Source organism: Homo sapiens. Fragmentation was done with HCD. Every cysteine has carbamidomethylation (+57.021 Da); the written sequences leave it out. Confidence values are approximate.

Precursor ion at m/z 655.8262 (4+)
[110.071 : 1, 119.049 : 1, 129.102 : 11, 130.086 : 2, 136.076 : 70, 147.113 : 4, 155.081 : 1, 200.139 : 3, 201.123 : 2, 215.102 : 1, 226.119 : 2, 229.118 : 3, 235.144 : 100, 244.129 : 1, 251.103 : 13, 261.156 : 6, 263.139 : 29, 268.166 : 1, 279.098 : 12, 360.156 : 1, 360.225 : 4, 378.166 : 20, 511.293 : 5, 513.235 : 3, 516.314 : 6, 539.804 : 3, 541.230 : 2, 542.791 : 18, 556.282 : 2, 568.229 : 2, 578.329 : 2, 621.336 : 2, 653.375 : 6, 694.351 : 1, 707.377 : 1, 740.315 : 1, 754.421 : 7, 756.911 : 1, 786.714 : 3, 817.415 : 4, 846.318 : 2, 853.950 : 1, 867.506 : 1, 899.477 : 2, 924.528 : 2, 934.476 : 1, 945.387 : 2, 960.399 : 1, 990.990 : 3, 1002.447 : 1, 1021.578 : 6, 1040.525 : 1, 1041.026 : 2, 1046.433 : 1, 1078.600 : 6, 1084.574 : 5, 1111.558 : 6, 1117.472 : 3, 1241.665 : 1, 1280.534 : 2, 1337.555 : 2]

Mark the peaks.
147.113 [y1]; 261.156 [y2]; 360.225 [y3]; 516.314 [y5]; 653.375 [y6]; 754.421 [y7]; 867.506 [y8]; 924.528 [y9]; 1021.578 [y10]; 511.293 [y10++]; 1078.600 [y11]; 539.804 [y11++]; 1241.665 [y12]; 621.336 [y12++]; 707.377 [y14++]; 756.911 [y15++]; 853.950 [y17++]; 990.990 [y19++]; 1040.525 [y20++]; 786.714 [y22+++]; 263.139 [b2]; 378.166 [b3]; 541.230 [b4]; 129.102 [y1-H2O]; 130.086 [y1-NH3]; 244.129 [y2-NH3]; 360.156 [b3-H2O]; 235.144 [a2]; 513.235 [a4]; 155.081 [internal-GP]; 201.123 [internal-VT]; 215.102 [internal-VD]; 251.103 [internal-DY-CO]; 268.166 [internal-PGL]; 279.098 [internal-DY]; 110.071 [H immonium]; 136.076 [Y immonium]; 1041.026 [y20++ isotope]

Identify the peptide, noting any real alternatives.
  YVDYVNCGHVTAYGPGLTHGVVNK	confident

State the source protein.
Filamin-A (FLNA, P21333), residues 1859 to 1882.

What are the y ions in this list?
y1, y2, y3, y5, y6, y7, y8, y9, y10, y11, y12, y14, y15, y17, y19, y20 and y22.

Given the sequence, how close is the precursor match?
With a calculated m/z of 655.8208, the error comes to +8.3 ppm.